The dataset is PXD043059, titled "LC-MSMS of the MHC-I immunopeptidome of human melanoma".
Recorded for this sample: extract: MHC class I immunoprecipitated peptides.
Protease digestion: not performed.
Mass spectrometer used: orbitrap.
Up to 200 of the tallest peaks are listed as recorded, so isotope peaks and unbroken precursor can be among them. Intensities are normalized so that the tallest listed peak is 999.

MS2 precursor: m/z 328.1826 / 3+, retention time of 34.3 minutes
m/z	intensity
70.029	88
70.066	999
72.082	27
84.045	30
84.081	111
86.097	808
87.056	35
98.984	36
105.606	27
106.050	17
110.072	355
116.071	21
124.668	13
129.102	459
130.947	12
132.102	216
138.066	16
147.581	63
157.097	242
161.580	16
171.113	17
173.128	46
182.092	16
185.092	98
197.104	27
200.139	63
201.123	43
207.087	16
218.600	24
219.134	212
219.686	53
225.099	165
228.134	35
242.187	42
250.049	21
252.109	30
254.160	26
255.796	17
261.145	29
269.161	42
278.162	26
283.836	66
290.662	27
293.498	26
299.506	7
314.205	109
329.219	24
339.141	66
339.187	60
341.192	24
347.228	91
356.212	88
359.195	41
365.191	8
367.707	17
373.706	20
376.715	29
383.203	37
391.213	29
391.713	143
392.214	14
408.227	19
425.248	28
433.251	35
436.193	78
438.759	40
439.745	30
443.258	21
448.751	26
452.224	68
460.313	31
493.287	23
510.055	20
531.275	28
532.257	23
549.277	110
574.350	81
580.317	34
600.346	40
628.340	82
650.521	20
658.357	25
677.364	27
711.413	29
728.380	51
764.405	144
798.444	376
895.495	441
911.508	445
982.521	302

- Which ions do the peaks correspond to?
  70.066 Imm-P, 84.081 Imm-K-NH3, 86.097 Imm-L/I, 87.056 Imm-N, 110.072 Imm-H, 132.102 y1, 157.097 a2, 185.092 b2, 197.104 int(SH-CO), 200.139 int(NL-CO), 201.123 y2-H2O, 207.087 int(SH-H2O), 219.134 y2, 225.099 int(SH), 228.134 int(NL), 242.187 int(LK), 252.109 int(HN), 329.219 y3-H2O, 339.141 int(SHN), 347.228 y3, 356.212 y6++, 365.191 int(HNL), 373.706 b7-H2O++, 391.213 y7-NH3++, 436.193 int(PSHN), 439.745 y8-NH3++, 443.258 int(NLKS), 452.224 int(SHNL), 460.313 y4, 493.287 int(HNLK), 549.277 int(PSHNL), 574.350 y5, 711.413 y6, 764.405 b7, 798.444 y7, 895.495 y8

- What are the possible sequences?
  SPSHNLKSL, 99%